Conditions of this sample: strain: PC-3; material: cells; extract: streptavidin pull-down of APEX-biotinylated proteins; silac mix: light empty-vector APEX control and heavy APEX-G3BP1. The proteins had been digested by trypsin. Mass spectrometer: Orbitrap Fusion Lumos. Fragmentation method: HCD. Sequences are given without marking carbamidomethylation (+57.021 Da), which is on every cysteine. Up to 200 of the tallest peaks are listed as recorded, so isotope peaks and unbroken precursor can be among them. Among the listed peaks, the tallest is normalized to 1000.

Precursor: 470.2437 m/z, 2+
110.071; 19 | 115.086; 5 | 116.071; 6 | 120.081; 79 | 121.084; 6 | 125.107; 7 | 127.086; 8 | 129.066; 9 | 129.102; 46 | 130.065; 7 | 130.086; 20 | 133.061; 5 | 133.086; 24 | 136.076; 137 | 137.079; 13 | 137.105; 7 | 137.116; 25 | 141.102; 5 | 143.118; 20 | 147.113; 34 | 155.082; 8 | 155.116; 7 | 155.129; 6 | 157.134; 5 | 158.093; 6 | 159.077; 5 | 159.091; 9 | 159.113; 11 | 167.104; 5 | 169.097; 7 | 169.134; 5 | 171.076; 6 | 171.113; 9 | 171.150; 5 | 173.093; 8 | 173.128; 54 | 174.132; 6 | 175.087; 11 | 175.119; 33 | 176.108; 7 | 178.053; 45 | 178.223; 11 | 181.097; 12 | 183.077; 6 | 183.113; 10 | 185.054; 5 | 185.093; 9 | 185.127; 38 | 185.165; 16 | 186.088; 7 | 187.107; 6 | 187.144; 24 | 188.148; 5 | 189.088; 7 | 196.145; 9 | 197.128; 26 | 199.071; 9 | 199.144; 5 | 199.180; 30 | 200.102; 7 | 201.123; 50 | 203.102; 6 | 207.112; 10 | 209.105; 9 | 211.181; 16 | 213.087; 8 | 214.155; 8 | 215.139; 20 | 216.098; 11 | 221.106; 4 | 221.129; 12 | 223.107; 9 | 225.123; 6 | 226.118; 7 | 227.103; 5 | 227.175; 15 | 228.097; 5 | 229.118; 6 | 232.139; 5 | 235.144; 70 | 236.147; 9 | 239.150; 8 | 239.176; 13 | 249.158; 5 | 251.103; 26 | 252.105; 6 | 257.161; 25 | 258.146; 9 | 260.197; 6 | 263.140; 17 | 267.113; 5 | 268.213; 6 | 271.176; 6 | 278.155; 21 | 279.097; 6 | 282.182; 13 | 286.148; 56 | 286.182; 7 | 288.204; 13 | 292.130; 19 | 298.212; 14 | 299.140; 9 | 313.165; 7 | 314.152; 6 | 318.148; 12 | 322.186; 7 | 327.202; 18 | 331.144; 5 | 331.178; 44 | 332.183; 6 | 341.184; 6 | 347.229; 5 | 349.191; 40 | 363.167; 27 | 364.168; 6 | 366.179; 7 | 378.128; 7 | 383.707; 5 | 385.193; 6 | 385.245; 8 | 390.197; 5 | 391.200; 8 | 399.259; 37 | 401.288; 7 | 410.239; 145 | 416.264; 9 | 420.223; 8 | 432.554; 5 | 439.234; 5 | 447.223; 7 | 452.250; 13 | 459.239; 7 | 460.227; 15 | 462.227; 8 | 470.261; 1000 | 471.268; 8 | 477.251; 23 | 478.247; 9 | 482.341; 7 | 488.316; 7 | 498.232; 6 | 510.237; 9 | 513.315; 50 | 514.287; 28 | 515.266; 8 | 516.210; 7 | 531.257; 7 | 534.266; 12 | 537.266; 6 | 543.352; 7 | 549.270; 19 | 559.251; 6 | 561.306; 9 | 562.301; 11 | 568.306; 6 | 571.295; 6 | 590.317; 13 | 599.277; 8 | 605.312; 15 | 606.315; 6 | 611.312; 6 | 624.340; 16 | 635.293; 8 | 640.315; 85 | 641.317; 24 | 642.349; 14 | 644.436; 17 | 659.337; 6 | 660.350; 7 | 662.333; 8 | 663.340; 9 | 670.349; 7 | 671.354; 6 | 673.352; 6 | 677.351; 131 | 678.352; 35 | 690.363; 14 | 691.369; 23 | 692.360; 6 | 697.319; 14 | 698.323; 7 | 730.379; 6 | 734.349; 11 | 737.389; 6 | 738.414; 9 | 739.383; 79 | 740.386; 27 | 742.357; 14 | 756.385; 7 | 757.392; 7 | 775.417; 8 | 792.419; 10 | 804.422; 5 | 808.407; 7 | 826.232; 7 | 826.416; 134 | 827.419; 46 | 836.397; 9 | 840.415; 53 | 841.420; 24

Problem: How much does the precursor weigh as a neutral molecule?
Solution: 938.473 Da, found by subtracting 1.00728 from the m/z and multiplying the difference by 2.

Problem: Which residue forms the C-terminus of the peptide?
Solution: Arginine, symbol R.

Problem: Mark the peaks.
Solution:
  185.13 y1 +R[Label:13C(6)15N(4)]
  399.26 y3 +LT
  514.29 y4 +D
  677.35 y5 +Y
  840.42 y6 +Y
  263.14 b2 +VY
  659.34 y5-H2O
  235.14 a2
  136.08 imm(Y)
  137.08 imm(Y) 13C
  236.15 a2 13C
  678.35 y5 13C
  841.42 y6 13C

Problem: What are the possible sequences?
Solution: VYYDLTR[Label:13C(6)15N(4)]
Confidence: 99%

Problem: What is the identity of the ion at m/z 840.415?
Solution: m/z 840.415, ion y6, the last 6 residues (YYDLTR), charge 1+.

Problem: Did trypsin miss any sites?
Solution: No missed cleavages.

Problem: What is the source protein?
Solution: 2-oxoglutarate dehydrogenase complex component E1 (OGDH, Q02218), residues 908 to 914.